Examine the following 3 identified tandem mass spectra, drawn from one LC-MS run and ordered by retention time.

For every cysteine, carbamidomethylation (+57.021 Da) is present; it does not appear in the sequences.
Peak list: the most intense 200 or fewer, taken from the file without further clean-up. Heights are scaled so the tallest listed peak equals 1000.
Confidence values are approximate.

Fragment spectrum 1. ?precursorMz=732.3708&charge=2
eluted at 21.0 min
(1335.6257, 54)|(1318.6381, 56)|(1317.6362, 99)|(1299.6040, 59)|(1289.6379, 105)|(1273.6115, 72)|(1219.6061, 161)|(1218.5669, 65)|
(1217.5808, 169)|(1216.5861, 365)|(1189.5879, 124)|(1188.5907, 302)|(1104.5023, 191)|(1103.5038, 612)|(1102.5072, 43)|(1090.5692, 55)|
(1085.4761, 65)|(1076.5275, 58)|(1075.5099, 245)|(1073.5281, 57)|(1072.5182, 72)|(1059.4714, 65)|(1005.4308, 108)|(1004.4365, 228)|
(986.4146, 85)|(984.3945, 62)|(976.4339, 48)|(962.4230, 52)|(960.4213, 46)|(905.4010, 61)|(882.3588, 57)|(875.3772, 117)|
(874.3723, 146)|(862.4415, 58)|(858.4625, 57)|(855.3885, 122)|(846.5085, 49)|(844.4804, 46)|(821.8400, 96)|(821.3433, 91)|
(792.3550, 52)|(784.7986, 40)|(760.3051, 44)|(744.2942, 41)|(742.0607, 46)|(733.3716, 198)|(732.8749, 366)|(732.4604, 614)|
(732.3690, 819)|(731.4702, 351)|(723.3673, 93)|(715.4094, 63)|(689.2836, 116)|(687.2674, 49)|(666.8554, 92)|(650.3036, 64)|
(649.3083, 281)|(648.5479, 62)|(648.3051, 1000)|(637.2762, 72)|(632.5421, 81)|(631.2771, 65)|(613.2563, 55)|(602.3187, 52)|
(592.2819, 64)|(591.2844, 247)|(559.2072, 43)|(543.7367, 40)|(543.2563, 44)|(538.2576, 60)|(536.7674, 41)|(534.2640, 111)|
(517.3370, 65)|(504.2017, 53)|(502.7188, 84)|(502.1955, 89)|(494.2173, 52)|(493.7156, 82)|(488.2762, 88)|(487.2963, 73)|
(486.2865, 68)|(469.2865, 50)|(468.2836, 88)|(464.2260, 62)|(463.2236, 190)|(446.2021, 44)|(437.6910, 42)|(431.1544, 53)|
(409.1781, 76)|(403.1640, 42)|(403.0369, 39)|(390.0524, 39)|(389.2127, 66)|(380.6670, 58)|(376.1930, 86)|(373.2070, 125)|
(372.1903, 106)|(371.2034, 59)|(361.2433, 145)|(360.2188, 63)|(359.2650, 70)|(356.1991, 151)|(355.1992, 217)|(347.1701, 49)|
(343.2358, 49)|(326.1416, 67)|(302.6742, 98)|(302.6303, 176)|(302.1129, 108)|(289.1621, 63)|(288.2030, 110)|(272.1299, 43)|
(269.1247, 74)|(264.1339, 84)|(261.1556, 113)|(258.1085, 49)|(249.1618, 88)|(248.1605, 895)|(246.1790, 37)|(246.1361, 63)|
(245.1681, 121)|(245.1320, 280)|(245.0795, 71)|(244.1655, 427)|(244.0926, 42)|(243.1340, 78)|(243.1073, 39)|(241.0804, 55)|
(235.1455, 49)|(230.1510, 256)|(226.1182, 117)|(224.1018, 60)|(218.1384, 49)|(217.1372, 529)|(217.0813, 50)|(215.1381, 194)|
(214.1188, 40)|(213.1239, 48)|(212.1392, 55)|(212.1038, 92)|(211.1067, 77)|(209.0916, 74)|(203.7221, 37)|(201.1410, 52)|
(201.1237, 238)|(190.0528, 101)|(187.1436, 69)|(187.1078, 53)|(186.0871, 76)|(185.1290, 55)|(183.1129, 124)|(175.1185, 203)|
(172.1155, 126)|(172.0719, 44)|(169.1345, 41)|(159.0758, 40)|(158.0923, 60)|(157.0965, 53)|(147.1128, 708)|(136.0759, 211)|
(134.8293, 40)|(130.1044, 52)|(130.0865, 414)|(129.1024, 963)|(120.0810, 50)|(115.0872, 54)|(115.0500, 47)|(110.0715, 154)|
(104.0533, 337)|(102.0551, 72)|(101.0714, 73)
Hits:
* MLEEDRETVITK (confidence 0.99)
Interpreted peaks: 102.0551 = immonium E, 104.0533 = immonium M, 129.1024 = y1-H2O, 130.0865 = y1-NH3, 130.1044 = y1-H2O 13C, 147.1128 = y1, 217.1372 = a2, 218.1384 = a2 13C, 230.1510 = y2-H2O, 245.1320 = b2, 246.1361 = b2 13C, 248.1605 = y2, 249.1618 = y2 13C, 343.2358 = y3-H2O, 361.2433 = y3, 493.7156 = b8-H2O^2+, 494.2173 = b8-H2O^2+ 13C, 502.7188 = b8^2+, 543.7367 = b9-NH3^2+, 666.8554 = y11^2+, 723.3673 = p-H2O^2+, 732.3690 = p^2+, 732.8749 = p^2+ 13C, 733.3716 = p^2+ 13C2, 846.5085 = y7, 976.4339 = a8, 1004.4365 = b8, 1005.4308 = b8 13C, 1075.5099 = a9, 1090.5692 = y9, 1103.5038 = b9, 1104.5023 = b9 13C, 1188.5907 = a10, 1189.5879 = a10 13C, 1216.5861 = b10, 1217.5808 = b10 13C, 1219.6061 = y10, 1289.6379 = a11, 1317.6362 = b11, 1318.6381 = b11 13C

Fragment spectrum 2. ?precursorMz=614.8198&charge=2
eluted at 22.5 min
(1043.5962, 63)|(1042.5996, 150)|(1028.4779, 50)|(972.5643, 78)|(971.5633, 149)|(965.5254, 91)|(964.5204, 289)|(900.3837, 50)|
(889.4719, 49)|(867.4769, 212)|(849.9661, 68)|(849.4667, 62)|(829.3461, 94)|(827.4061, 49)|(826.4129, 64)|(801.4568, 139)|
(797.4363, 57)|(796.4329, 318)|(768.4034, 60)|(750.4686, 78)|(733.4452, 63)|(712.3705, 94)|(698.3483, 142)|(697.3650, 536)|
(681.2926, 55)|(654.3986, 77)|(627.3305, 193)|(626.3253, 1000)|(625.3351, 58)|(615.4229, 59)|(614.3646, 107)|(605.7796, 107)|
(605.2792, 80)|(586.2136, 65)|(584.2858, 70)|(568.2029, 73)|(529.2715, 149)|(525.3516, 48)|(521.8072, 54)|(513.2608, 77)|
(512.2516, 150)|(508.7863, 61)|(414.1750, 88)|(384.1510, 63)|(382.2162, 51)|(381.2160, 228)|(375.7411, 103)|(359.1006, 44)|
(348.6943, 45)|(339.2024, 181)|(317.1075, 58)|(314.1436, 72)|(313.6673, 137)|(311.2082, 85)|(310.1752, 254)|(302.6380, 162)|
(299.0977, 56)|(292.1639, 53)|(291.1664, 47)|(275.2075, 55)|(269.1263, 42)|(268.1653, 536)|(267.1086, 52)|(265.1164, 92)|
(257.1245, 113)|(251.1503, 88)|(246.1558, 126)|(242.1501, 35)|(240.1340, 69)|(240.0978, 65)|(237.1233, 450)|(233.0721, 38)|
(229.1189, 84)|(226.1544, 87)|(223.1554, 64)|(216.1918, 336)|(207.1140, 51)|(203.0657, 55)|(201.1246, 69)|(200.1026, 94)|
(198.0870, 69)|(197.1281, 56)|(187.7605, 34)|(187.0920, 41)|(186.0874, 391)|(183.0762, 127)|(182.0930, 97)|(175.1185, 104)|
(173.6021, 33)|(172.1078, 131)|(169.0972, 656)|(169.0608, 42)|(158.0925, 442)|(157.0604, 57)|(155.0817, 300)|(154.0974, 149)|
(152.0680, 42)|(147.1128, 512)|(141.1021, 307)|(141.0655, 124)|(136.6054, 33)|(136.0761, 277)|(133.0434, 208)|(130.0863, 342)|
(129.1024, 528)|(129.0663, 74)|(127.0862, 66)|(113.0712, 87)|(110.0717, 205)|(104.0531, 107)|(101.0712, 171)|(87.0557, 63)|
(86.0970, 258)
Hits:
* TYPAVAPPGEAR (confidence 0.99)
Interpreted peaks: 136.0761 = immonium Y, 158.0925 = y1-NH3, 175.1185 = y1, 237.1233 = a2, 242.1501 = internal-AVA, 246.1558 = y2, 265.1164 = b2, 268.1653 = internal-PAV, 313.6673 = y6^2+, 339.2024 = internal-PAVA, 512.2516 = y5-NH3, 529.2715 = y5, 626.3253 = y6, 627.3305 = y6 13C, 697.3650 = y7, 796.4329 = y8, 797.4363 = y8 13C, 849.4667 = y9-H2O, 867.4769 = y9, 964.5204 = y10, 965.5254 = y10 13C
Another precursor seems to contribute: QASDNSLMAYK/2 at m/z 614.29, with 147.1128 = y1, 200.1026 = b2, 310.1752 = y2, 381.2160 = y3, 625.3351 = y5, 712.3705 = y6, 826.4129 = y7, 1028.4779 = y9

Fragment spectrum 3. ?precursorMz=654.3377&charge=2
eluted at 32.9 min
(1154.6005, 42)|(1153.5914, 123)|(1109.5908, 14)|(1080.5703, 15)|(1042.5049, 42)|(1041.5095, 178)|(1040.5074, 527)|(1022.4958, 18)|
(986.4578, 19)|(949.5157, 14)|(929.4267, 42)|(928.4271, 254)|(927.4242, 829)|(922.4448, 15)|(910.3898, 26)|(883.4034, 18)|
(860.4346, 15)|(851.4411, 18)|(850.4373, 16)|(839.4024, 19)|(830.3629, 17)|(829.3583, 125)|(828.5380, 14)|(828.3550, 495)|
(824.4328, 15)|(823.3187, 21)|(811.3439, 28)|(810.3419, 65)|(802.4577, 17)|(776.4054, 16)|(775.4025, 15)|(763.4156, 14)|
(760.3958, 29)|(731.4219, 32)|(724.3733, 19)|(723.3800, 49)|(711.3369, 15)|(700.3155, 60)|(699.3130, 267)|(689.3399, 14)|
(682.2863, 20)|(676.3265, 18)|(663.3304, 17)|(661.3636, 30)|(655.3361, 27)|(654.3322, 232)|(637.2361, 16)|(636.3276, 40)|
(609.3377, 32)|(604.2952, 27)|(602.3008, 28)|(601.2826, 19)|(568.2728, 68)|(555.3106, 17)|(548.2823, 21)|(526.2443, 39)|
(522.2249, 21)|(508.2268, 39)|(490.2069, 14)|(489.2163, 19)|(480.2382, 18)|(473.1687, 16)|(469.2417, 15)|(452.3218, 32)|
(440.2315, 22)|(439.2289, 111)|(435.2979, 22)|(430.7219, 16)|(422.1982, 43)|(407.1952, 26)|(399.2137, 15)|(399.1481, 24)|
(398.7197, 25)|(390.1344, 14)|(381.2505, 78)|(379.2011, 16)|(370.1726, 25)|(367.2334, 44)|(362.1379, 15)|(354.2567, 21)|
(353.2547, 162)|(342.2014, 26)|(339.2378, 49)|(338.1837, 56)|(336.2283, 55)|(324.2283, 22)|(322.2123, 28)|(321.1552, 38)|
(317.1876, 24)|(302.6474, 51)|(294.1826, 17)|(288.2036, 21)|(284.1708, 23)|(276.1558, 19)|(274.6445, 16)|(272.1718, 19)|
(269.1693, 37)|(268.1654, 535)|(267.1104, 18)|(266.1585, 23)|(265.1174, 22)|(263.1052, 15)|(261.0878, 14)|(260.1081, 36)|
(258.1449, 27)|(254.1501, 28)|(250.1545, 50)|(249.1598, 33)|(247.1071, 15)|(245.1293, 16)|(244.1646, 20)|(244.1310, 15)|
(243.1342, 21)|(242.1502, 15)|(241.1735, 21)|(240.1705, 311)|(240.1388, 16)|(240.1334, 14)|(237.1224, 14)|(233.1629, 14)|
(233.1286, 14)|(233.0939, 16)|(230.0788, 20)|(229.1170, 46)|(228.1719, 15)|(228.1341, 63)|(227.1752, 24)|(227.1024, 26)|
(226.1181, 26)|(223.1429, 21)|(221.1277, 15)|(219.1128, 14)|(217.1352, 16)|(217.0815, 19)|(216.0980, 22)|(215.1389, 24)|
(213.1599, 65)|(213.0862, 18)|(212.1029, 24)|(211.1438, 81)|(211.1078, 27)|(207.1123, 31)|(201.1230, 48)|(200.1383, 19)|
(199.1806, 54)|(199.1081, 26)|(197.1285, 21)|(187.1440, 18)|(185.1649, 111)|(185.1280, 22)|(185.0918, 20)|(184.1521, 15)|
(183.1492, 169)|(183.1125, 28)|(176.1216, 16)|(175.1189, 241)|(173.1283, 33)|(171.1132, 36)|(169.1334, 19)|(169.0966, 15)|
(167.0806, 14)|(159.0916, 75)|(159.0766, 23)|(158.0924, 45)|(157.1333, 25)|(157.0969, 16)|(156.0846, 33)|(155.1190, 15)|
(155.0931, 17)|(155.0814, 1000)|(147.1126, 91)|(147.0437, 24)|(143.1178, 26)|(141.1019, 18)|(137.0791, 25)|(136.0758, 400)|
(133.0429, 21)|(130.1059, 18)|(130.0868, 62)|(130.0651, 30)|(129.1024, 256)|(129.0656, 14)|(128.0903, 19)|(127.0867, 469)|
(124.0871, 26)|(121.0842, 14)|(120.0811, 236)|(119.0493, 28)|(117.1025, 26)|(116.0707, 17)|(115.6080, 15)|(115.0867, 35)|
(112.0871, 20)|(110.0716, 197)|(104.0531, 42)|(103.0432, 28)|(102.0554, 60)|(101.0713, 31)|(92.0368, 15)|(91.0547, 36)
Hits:
* GPIIVEMETYR (confidence 0.99)
Interpreted peaks: 102.0554 = immonium E, 104.0531 = immonium M, 112.0871 = immonium R-NH3, 127.0867 = a2, 128.0903 = a2 13C, 136.0758 = immonium Y, 137.0791 = immonium Y 13C, 155.0814 = b2, 156.0846 = b2 13C, 158.0924 = y1-NH3, 175.1189 = y1, 176.1216 = y1 13C, 183.1492 = internal-PI-CO, 184.1521 = internal-PI-CO 13C, 185.1649 = internal-IV-CO, 199.1806 = internal-II-CO, 201.1230 = internal-VE-CO, 211.1078 = internal-VE-H2O, 211.1438 = internal-PI, 213.1599 = internal-IV, 227.1752 = internal-II, 229.1170 = internal-VE, 233.0939 = internal-EM-CO, 237.1224 = internal-TY-CO, 240.1705 = a3, 241.1735 = a3 13C, 247.1071 = internal-TY-H2O, 250.1545 = b3-H2O, 261.0878 = internal-EM, 265.1174 = internal-TY, 268.1654 = b3, 269.1693 = b3 13C, 321.1552 = y2-NH3, 324.2283 = internal-PII, 338.1837 = y2, 342.2014 = internal-IVE, 353.2547 = a4, 354.2567 = a4 13C, 362.1379 = internal-MET, 381.2505 = b4, 390.1344 = internal-EME, 439.2289 = y3, 440.2315 = y3 13C, 568.2728 = y4, 654.3322 = p^2+, 682.2863 = y5-NH3, 699.3130 = y5, 700.3155 = y5 13C, 810.3419 = y6-H2O, 811.3439 = y6-H2O 13C, 828.3550 = y6, 829.3583 = y6 13C, 830.3629 = y6 13C2, 851.4411 = b8-H2O, 910.3898 = y7-NH3, 927.4242 = y7, 928.4271 = y7 13C, 929.4267 = y7 13C2, 1022.4958 = y8-H2O, 1040.5074 = y8, 1041.5095 = y8 13C, 1042.5049 = y8 13C2, 1153.5914 = y9, 1154.6005 = y9 13C

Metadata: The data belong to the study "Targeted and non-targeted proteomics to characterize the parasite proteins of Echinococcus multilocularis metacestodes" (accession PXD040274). Source species: Echinococcus multilocularis. Experimental condition: material: metacestode vesicle tissue; method: nanoLC C18, Q Exactive, data-dependent label-free. The digestion used trypsin. Fragmentation by HCD.